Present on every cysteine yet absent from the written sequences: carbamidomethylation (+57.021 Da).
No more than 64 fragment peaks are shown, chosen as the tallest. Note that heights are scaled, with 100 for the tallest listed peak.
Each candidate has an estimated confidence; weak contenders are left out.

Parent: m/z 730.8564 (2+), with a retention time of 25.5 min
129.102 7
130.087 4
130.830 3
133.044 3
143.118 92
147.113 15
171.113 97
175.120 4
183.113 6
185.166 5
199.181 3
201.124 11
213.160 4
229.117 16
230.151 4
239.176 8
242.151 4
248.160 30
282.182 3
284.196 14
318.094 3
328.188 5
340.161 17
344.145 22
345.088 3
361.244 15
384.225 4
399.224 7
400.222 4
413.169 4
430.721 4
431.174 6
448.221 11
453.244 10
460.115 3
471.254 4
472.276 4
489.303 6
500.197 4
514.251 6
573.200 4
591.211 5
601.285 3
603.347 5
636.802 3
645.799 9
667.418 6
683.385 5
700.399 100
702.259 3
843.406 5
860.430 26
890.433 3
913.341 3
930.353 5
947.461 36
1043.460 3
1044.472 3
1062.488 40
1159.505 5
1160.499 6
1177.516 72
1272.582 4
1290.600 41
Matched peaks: y1 at 147.11 | y2 at 248.16 | y3 at 361.24 | y4 at 489.30 | y5 at 603.35 | y6 at 700.40 | y7 at 860.43 | y7++ at 430.72 | y8 at 947.46 | y9 at 1062.49 | y10 at 1177.52 | y11 at 1290.60 | y11++ at 645.80 | b2 at 171.11 | b3 at 284.20 | b4 at 399.22 | b5 at 514.25 | b6 at 601.29 | y1-H2O at 129.10 | y1-NH3 at 130.09 | y2-H2O at 230.15 | y4-NH3 at 472.28 | y7-NH3 at 843.41 | y9-H2O at 1044.47 | y10-H2O at 1159.51 | y10-NH3 at 1160.50 | y11-H2O at 1272.58 | y11-H2O++ at 636.80 | a2 at 143.12 | internal VL-CO at 185.17 | internal LD-CO at 201.12 | internal VL at 213.16 | internal LD at 229.12 | internal QL at 242.15 | internal DDS at 318.09 | internal VLD at 328.19 | internal PNQ at 340.16 | internal LDD at 344.15 | internal LDDS at 431.17 | internal PNQL at 453.24 | Imm-C(cam) at 133.04
Best candidate: AVLDDSCPNQLTK (0.50); AVLDDSCPNQITK (0.50)
Mass alone cannot separate the I and L versions.

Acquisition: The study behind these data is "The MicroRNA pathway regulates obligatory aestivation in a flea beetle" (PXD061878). Sample organism: Psylliodes chrysocephalus. The enzyme used for digestion was trypsin. These are HCD spectra acquired on Q Exactive.